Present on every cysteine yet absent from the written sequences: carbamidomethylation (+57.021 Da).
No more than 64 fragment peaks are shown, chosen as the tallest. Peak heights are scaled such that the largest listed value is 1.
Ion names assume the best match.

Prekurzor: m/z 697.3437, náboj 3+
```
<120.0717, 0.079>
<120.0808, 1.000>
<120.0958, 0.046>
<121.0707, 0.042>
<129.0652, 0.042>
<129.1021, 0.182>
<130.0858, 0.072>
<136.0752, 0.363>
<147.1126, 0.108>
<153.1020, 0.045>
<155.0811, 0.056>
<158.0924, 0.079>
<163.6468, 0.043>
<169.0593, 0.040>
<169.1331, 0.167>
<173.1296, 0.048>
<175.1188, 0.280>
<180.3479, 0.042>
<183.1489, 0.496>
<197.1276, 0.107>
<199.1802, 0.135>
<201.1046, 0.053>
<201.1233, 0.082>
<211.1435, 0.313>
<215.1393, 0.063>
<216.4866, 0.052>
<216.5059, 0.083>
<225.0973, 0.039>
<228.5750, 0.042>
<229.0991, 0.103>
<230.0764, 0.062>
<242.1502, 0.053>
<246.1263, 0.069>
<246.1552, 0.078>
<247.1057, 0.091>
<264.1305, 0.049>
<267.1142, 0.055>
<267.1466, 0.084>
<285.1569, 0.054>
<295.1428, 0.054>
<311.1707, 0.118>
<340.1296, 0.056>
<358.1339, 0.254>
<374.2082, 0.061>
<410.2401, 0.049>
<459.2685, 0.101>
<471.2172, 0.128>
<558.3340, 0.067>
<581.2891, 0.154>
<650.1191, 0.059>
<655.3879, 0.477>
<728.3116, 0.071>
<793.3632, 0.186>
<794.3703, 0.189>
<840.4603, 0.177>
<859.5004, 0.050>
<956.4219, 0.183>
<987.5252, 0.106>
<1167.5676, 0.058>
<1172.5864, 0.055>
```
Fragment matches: 120.0808 -> imm. F; 655.3879 -> y6; 175.1188 -> y1; 358.1339 -> b3; 956.4219 -> b8; 840.4603 -> y8; 169.1331 -> int(PV-CO); 471.2172 -> b4; 311.1707 -> int(PVN); 197.1276 -> int(PV); 987.5252 -> y9; 229.0991 -> int(PM); 459.2685 -> y4; 267.1466 -> int(FF-CO); 158.0924 -> y1-NH3; 246.1552 -> y2; 728.3116 -> b6; 558.3340 -> y5; 230.0764 -> b2; 340.1296 -> b3-H2O; 285.1569 -> int(NVA); 295.1428 -> int(FF); 242.1502 -> int(QL); 201.1046 -> int(PM-CO); 410.2401 -> int(PVNV)
Peptide candidates:
  NDQLQEPMFFGQPVNVAR (firm, 99%)
Modifications: none; Protein: ribonucleoside-diphosphate reductase (nrdB, B4EZ32); Protein positions: 11-28; Protein's organism: Proteus mirabilis; Precursor neutral mass: 2089.009 Da; Stretches of unproven order: N1-D2, Q5-E6, P7-M8, G11-Q12, N15-V16

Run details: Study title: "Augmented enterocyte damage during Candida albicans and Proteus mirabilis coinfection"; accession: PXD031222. Species listed for the study: Candida albicans and Proteus mirabilis HI4320. Recorded for this sample: strain: HI4320; medium: KBM cell culture medium; treatment: none (unconditioned medium); time: 5 h. Cleaved with trypsin. Instrument for these spectra: Q Exactive HF.